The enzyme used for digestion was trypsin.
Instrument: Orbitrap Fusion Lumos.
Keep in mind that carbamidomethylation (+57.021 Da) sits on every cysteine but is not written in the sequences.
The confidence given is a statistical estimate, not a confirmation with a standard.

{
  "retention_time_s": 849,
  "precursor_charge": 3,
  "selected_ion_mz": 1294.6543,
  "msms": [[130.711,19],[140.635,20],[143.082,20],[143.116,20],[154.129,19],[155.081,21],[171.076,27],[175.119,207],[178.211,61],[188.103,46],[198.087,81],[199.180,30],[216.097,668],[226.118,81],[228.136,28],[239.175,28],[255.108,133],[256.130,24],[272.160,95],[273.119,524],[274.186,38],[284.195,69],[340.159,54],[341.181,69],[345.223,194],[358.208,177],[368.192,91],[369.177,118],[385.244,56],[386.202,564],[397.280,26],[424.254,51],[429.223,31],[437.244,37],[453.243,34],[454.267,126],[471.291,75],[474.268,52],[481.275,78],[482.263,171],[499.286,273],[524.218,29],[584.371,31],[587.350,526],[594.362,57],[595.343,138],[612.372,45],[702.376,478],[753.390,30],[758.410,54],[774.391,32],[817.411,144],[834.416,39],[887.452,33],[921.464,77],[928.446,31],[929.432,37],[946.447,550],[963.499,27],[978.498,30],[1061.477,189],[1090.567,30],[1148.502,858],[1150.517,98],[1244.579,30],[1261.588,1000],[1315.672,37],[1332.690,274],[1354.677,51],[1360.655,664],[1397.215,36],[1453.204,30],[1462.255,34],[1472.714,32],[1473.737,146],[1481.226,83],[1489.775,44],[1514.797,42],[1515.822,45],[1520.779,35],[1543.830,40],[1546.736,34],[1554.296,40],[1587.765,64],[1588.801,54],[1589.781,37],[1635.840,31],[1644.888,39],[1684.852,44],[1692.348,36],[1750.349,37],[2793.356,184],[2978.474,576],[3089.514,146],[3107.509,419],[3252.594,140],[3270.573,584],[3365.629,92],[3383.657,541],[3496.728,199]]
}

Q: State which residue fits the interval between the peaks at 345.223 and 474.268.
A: Between the peaks lies a gap of 129.045, matching glutamate (E), for which the residue mass is 129.043.

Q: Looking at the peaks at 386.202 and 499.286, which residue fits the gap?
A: Spacing 113.084 -> leucine or isoleucine (L/I), residue mass 113.084.

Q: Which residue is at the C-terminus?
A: Arginine, i.e. R.

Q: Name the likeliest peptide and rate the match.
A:
1) NTGLILYEGQSRPLTGPAGSGPQNLVISDEDDLEAVR (very high)

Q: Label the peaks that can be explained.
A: 175.119 y1 +R | 274.186 y2 +V | 345.223 y3 +A | 474.268 y4 +E | 587.350 y5 +L | 702.376 y6 +D | 817.411 y7 +D | 946.447 y8 +E | 1061.477 y9 +D | 1148.502 y10 +S | 1261.588 y11 +I | 1360.655 y12 +V | 1473.737 y13 +L | 1587.765 y14 +N | 1397.215 y27^2+ | 2978.474 y29 +GQ | 3107.509 y30 +E | 3270.573 y31 +Y | 3383.657 y32 +L | 1692.348 y32^2+ | 3496.728 y33 +I | 216.097 b2 +NT | 273.119 b3 +G | 386.202 b4 +L | 499.286 b5 +I | 612.372 b6 +L | 1332.690 b12 | 963.499 b19^2+ | 928.446 y8-H2O | 1481.226 y29-NH3^2+ | 3089.514 y30-H2O | 3252.594 y31-H2O | 3365.629 y32-H2O | 198.087 b2-H2O | 255.108 b3-H2O | 368.192 b4-H2O | 369.177 b4-NH3 | 481.275 b5-H2O | 482.263 b5-NH3 | 594.362 b6-H2O | 595.343 b6-NH3 | 758.410 b7-NH3 | 887.452 b8-NH3 | 1315.672 b12-NH3 | 188.103 a2 | 358.208 a4 | 471.291 a5 | 584.371 a6 | 155.081 int(GP) | 226.118 int(PQ) | 228.136 int(NL) | 256.130 int(TGP) | 272.160 int(TGL) | 284.195 int(GLI) | 340.159 int(PQN) | 385.244 int(TGLI) | 397.280 int(GLIL) | 429.223 int(GQSR) | 453.243 int(PQNL)

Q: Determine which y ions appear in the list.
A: y1, y2, y3, y4, y5, y6, y7, y8, y9, y10, y11, y12, y13, y14, y27, y29, y30, y31, y32 and y33.

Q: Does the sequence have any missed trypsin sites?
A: Missed sites: 0.